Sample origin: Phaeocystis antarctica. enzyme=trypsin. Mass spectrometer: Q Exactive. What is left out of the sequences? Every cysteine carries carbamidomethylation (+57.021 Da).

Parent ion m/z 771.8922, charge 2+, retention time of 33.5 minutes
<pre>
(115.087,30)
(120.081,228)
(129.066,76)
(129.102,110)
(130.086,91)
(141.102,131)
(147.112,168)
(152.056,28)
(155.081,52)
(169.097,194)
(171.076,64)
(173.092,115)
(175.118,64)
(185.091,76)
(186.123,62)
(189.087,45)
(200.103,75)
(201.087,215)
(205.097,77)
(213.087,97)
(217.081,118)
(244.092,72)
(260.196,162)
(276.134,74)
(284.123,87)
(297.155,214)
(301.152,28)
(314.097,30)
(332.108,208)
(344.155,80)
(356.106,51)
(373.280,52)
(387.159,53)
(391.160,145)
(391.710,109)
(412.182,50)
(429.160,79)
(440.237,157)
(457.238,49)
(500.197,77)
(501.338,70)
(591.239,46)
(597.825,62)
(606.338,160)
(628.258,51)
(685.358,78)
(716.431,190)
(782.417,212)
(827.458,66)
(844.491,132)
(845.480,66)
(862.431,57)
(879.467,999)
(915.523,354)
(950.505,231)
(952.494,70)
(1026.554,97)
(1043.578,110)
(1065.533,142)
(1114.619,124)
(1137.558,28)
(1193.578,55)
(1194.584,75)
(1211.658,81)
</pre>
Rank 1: TDDPAQAQSQQILK [99%]
Mods: none | Formula: C64H107N19O25 | Calculated monoisotopic mass: 1541.7686 Da | Share of listed intensity explained: 41% | Bonds covered: 11 of 13 | Protein's organism: Phaeocystis antarctica
Peak labels:
<pre>
(115.087,30) ?
(120.081,228) ?
(129.066,76) ?
(129.102,110) y1-H2O
(130.086,91) y1-NH3
(141.102,131) ?
(147.112,168) y1
(152.056,28) ?
(155.081,52) ?
(169.097,194) ?
(171.076,64) ?
(173.092,115) ?
(175.118,64) ?
(185.091,76) ?
(186.123,62) ?
(189.087,45) a2
(200.103,75) ?
(201.087,215) ?
(205.097,77) ?
(213.087,97) ?
(217.081,118) b2
(244.092,72) ?
(260.196,162) y2
(276.134,74) ?
(284.123,87) internal-DPA
(297.155,214) internal-PAQ
(301.152,28) ?
(314.097,30) b3-H2O
(332.108,208) b3
(344.155,80) internal-QSQ
(356.106,51) ?
(373.280,52) y3
(387.159,53) ?
(391.160,145) ?
(391.710,109) ?
(412.182,50) internal-DPAQ
(429.160,79) b4
(440.237,157) ?
(457.238,49) internal-SQQI
(500.197,77) b5
(501.338,70) y4
(591.239,46) ?
(597.825,62) y11-NH3 2+
(606.338,160) y11 2+
(628.258,51) b6
(685.358,78) ?
(716.431,190) y6
(782.417,212) ?
(827.458,66) y7-NH3
(844.491,132) y7
(845.480,66) ?
(862.431,57) ?
(879.467,999) ?
(915.523,354) y8
(950.505,231) ?
(952.494,70) ?
(1026.554,97) y9-NH3
(1043.578,110) y9
(1065.533,142) ?
(1114.619,124) y10
(1137.558,28) ?
(1193.578,55) ?
(1194.584,75) ?
(1211.658,81) ?
</pre>